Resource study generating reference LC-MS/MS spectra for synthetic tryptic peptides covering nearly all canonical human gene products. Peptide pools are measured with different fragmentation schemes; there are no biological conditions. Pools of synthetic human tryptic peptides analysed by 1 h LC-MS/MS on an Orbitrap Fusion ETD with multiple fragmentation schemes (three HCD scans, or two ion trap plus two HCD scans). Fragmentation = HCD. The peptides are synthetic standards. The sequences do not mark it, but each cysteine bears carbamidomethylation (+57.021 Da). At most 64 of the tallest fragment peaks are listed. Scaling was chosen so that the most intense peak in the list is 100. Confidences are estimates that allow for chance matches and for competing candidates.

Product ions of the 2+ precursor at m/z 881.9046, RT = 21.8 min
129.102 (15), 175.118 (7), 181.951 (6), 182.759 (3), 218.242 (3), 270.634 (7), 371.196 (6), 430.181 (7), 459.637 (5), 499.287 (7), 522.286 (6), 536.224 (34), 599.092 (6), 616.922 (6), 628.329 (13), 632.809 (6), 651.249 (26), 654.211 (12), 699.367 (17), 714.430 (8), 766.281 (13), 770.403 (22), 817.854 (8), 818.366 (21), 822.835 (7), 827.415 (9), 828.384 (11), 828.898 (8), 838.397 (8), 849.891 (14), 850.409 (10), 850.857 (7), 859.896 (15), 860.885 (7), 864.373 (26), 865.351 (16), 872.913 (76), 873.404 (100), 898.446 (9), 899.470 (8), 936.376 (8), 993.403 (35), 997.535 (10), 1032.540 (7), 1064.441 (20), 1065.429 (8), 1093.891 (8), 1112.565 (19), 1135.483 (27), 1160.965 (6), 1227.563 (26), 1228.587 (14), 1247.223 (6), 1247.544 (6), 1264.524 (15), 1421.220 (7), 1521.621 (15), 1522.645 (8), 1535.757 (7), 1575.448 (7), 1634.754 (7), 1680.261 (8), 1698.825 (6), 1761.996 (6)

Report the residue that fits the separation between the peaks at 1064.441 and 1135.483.
Between the peaks lies a gap of 71.042, matching alanine (A), for which the residue mass is 71.037.

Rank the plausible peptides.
{"KLGAEEAAGAVDDGGCSR": "very high"}

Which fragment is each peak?
175.12 y1 +R | 536.22 y5 | 651.25 y6 +D | 766.28 y7 +D | 865.35 y8 +V | 936.38 y9 +A | 993.40 y10 +G | 1064.44 y11 +A | 1135.48 y12 +A | 1264.52 y13 +E | 1521.62 y16 +GAE | 817.85 y17^2+ +L | 499.29 b5 | 628.33 b6 +E | 699.37 b7 +A | 770.40 b8 +A | 827.42 b9 +G | 898.45 b10 +A | 997.54 b11 +V | 1112.57 b12 +D | 1227.56 b13 +D | 872.91 precursor-18^2+ | 873.40 precursor-17^2+